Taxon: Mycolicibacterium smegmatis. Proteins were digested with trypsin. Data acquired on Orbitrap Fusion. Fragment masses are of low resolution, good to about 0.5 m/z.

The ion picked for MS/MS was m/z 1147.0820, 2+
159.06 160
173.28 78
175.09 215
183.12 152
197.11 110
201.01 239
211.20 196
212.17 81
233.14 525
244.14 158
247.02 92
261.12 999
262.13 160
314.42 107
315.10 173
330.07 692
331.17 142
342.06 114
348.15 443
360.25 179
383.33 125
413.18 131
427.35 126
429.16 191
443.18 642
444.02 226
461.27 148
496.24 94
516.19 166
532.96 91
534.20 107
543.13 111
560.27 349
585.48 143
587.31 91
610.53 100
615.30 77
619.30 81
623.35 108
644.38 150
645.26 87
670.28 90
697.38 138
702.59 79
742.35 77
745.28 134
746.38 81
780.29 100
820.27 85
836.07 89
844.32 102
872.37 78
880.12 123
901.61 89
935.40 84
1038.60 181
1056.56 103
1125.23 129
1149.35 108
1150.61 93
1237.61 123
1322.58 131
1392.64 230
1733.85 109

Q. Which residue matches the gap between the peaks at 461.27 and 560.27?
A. Spacing 99.00 -> valine (V), residue mass 99.07.

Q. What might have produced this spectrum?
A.
  M(+15.99)LSIVPLMAGGGLYETGAGGSAPK - 0.99

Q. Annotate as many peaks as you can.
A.
| m/z | ion |
|---|---|
| 244.14 | y2+ |
| 315.10 | y3+ |
| 516.19 | y6+ |
| 587.31 | y7+ |
| 644.38 | y8+ |
| 745.28 | y9+ |
| 1150.61 | y12+ |
| 1392.64 | y16+ |
| 1733.85 | y19+ |
| 261.12 | b2+ |
| 348.15 | b3+ |
| 461.27 | b4+ |
| 560.27 | b5+ |
| 330.07 | b3-H2O+ |
| 443.18 | b4-H2O+ |
| 233.14 | a2+ |
| 742.35 | a7+ |
| 444.02 | b4-H2O+ isotope |
| 746.38 | y9+ isotope |

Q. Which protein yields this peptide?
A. Isocitrate dehydrogenase [NADP] (MSMEG_1654, A0QSZ3), residues 568 to 591.

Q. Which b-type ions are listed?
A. b2, b3, b4 and b5.